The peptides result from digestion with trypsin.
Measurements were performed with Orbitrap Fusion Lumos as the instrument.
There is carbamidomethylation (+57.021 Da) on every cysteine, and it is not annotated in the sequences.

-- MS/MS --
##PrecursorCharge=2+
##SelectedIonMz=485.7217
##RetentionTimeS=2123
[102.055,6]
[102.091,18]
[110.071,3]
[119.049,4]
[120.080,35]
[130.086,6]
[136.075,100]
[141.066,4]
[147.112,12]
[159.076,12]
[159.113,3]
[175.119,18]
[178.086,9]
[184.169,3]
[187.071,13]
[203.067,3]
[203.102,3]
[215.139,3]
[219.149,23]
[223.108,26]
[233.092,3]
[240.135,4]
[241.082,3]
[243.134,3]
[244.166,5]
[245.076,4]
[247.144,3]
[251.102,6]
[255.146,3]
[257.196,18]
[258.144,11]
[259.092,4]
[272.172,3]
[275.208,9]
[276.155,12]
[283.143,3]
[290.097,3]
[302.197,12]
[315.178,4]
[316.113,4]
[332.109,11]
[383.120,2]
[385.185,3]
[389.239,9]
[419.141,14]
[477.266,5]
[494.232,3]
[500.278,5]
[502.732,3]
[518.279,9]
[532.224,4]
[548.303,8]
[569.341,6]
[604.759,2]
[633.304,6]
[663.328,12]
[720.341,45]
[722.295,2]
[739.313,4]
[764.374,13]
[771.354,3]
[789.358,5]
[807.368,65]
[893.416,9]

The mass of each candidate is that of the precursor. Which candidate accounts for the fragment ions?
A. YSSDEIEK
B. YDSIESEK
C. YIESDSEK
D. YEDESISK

A. Matching the b and y ions to the spectrum gives 8 for A, 3 for B, 3 for C and 2 for D.

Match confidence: firm, 99%
Identified fragments: 147.112 y1 +K, 276.155 y2 +E, 389.239 y3 +I, 518.279 y4 +E, 633.304 y5 +D, 720.341 y6 +S, 807.368 y7 +S, 251.102 b2 +YS, 130.086 y1-NH3, 258.144 y2-H2O, 789.358 y7-H2O, 233.092 b2-H2O, 223.108 a2, 203.067 internal SD, 215.139 internal EI-CO, 243.134 internal EI, 245.076 internal DE, 290.097 internal SSD, 332.109 internal SDE, 419.141 internal SSDE, 102.055 imm(E), 136.075 imm(Y)